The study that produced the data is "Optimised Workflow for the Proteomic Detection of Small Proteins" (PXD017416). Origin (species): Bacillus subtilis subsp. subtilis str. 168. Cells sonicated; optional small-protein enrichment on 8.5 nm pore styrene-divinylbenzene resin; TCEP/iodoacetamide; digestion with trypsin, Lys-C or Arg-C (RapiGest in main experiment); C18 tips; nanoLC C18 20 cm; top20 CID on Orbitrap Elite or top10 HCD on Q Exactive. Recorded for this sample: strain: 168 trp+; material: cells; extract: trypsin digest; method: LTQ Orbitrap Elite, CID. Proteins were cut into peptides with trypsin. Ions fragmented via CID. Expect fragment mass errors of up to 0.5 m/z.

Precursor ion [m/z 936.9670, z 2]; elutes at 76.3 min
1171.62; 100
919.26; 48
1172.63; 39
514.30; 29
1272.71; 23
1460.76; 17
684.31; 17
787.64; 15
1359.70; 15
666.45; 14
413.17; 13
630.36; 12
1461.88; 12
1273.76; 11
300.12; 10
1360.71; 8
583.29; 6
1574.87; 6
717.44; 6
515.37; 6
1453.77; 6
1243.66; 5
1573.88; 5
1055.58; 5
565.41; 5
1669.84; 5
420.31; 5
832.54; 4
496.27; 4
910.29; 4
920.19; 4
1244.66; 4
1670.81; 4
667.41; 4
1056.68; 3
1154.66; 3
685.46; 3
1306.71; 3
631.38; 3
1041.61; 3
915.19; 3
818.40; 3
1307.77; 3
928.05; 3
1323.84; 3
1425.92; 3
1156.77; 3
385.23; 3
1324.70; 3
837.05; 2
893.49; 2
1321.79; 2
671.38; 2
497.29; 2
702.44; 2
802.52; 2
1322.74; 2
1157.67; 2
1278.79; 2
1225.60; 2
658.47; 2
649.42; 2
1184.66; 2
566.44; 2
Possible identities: {"[Carbamidomethyl]-LEITSTPNQDSPLSEGK": "60%", "LE[Carbamidomethyl]ITSTPNQDSPLSEGK": "10%"}
Peaks accounted for for the leading candidate: 420.31 -> y4 | 630.36 -> y6 | 717.44 -> y7 | 832.54 -> y8 | 1171.62 -> y11 | 1272.71 -> y12 | 1359.70 -> y13 | 1460.76 -> y14 | 1573.88 -> y15 | 787.64 -> y15++ | 300.12 -> b2 | 413.17 -> b3 | 514.30 -> b4 | 702.44 -> b6 | 1041.61 -> b9 | 1243.66 -> b11 | 1453.77 -> b13 | 1669.84 -> b15 | 1154.66 -> y11-NH3 | 496.27 -> b4-H2O | 583.29 -> b5-H2O | 684.31 -> b6-H2O | 1225.60 -> b11-H2O | 385.23 -> a3 | 928.05 -> precursor-H2O++ | 631.38 -> y6 M+1 | 685.46 -> b6-H2O M+1 | 1172.63 -> y11 M+1 | 1244.66 -> b11 M+1 | 1273.76 -> y12 M+1 | 1360.71 -> y13 M+1 | 1461.88 -> y14 M+1 | 1574.87 -> y15 M+1 | 1670.81 -> b15 M+1